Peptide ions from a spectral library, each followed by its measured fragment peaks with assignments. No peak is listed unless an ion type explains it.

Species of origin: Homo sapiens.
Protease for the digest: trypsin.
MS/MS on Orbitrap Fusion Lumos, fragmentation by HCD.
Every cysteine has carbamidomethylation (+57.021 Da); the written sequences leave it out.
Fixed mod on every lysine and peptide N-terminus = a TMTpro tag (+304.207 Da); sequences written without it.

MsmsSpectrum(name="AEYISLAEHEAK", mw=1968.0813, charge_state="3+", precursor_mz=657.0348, mz_array=[110.071, 136.076, 239.114, 249.098, 267.109, 305.215, 320.135, 338.146, 376.252, 394.733, 396.152, 450.249, 451.321, 459.255, 494.773, 505.295, 522.358, 594.832, 633.390, 640.363, 651.032, 651.365, 651.401, 659.853, 660.354, 668.358, 724.374, 724.876, 753.448, 759.892, 760.394, 781.443, 788.460, 850.464, 868.474, 899.488, 917.502, 963.548, 981.558, 988.539, 1052.595, 1101.622, 1181.638, 1188.656], intensity_array=[57, 7, 8, 10, 25, 9, 5, 6, 12, 45, 5, 6, 43, 5, 6, 29, 100, 5, 10, 7, 6, 10, 78, 17, 19, 58, 16, 20, 5, 6, 9, 39, 39, 43, 52, 8, 17, 17, 21, 20, 32, 5, 50, 11], annotation=["imm. H", "imm. Y", "internal EH-CO", "internal EH-H2O", "internal EH", "cleaved tag", "internal AEH-H2O", "internal AEH", "b1", "y4++", "internal EHE", "y5-H2O++", "y1", "y5++", "y6++", "b2", "y2", "y8++", "y3-H2O", "a3", "p-H2O+++", "p-H2O+++ isotope", "y3", "b9++", "b9++ isotope", "b3", "b10++", "b10++ isotope", "a4", "b11++", "b11++ isotope", "b4", "y4", "b5-H2O", "b5", "y5-H2O", "y5", "b6-H2O", "b6", "y6", "b7", "y7", "b8", "y8"])
Certainty: 99%

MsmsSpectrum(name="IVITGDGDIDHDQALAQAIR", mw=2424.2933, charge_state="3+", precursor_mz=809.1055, mz_array=[110.071, 175.119, 253.093, 288.203, 305.214, 359.240, 390.304, 418.299, 487.299, 517.367, 558.336, 561.804, 619.318, 619.819, 630.452, 671.420, 675.860, 676.362, 720.887, 731.499, 742.457, 761.884, 762.386, 778.400, 778.902, 803.436, 842.429, 842.931, 853.490, 870.515, 877.948, 878.449, 903.547, 934.490, 934.990, 985.542, 1075.595, 1122.600, 1188.678, 1237.627, 1303.705, 1350.711, 1351.713, 1522.755, 1523.759, 1694.805, 1695.807, 1795.850, 1796.855, 1908.934, 1909.940], intensity_array=[47, 35, 27, 10, 10, 19, 16, 59, 20, 65, 44, 46, 13, 14, 64, 39, 13, 14, 10, 20, 49, 19, 31, 27, 33, 34, 22, 26, 17, 87, 21, 34, 38, 9, 14, 100, 67, 55, 11, 43, 40, 11, 14, 16, 19, 14, 23, 15, 30, 9, 15], annotation=["imm. H", "y1", "internal DH", "y2", "cleaved tag", "y3", "a1", "b1", "y4", "b2", "y5", "y10++", "y11++", "y11++ isotope", "b3", "y6", "y12++", "y12++ isotope", "b11++", "b4", "y7", "y14++", "y14++ isotope", "b12++", "b12++ isotope", "p-NH3+++", "b13++", "b13++ isotope", "y8-NH3", "y8", "b14++", "b14++ isotope", "b6", "b15++", "b15++ isotope", "y9", "b8", "y10", "b9", "y11", "b10", "y12", "y12 isotope", "y14", "y14 isotope", "y16", "y16 isotope", "y17", "y17 isotope", "y18", "y18 isotope"])
Certainty: 99%